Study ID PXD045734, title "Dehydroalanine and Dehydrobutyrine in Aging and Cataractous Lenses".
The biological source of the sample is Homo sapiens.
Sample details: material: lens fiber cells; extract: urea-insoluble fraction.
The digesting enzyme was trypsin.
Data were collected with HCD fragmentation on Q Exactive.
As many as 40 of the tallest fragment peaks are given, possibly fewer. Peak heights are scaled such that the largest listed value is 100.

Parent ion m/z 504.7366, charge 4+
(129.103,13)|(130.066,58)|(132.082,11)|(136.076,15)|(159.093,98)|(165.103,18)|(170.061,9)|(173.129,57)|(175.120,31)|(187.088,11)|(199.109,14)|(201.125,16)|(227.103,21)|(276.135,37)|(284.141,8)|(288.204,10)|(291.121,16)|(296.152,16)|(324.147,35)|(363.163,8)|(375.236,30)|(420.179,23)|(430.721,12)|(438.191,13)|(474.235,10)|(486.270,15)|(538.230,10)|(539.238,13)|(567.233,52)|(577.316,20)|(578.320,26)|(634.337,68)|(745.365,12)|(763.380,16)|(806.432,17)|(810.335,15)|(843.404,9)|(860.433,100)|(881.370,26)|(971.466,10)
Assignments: W immonium = 159.093 | SL-CO internal = 173.129 | y_1 = 175.120 | PQ(deam)-CO internal = 199.109 | SL internal = 201.125 | PQ(deam) internal = 227.103 | FQ internal = 276.135 | y_2 = 288.204 | a_2 = 296.152 | b_2 = 324.147 | y_3 = 375.236 | b_3-H2O = 420.179 | y_7^2+ = 430.721 | b_3 = 438.191 | y_4-NH3 = 486.270 | a_4 = 539.238 | b_4 = 567.233 | y_5 = 634.337 | y_6-H2O = 745.365 | y_6 = 763.380 | b_6 = 810.335 | y_7-NH3 = 843.404 | y_7 = 860.433 | b_7 = 881.370 | y_8-NH3 = 971.466
Best hit: HWNEWGAFQPQ(deam)MQSLR - firm, 98%
Modified residues: deamidation on Q11 | Error: +3.2 ppm | Bonds covered: 11 of 15 | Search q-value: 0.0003 | From protein: Beta-crystallin B1 (CRYBB1, P53674) | Position in protein: 215-230